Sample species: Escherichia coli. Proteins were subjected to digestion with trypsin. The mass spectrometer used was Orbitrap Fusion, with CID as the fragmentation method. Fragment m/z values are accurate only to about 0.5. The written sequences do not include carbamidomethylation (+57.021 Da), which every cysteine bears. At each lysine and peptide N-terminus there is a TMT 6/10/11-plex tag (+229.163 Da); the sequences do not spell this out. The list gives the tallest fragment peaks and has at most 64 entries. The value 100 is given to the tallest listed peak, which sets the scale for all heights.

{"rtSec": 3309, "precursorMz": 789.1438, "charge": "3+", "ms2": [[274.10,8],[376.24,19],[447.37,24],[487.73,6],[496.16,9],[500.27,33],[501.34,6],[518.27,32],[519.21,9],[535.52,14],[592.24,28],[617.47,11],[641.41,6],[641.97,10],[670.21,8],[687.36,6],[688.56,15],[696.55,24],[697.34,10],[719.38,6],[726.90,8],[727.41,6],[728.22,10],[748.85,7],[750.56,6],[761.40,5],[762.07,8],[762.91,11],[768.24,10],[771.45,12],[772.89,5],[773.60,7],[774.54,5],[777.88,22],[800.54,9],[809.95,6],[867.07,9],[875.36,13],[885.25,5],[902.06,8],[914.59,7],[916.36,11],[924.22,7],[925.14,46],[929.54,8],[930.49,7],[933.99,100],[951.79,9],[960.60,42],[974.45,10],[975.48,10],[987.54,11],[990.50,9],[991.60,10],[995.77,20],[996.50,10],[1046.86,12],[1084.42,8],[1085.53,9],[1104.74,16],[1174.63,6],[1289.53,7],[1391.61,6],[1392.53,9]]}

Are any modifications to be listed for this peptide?
No, nothing to report.

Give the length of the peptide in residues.
The peptide has 18 residues.

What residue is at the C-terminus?
R, arginine.

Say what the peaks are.
mz,ion
933.99,y15(2+) or b14(2+)
500.27,y4 or b3
592.24,y11(2+) or b7(2+)
696.55,y13-H2O(2+)
535.52,b6(2+)
1046.86,b16(2+)
990.50,y16(2+)
800.54,y7
867.07,b13-H2O(2+)
274.10,y2
670.21,b9(2+)
1084.42,y10
726.90,b10(2+)
641.41,b8(2+)

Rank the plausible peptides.
1. GVNKVILVGNLGQDPEVR (confidence 0.95)

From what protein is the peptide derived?
Single-stranded DNA-binding protein (ssb, P0AGE2), residues 5 to 22.

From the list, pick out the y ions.
y2, y7, y10 and y16.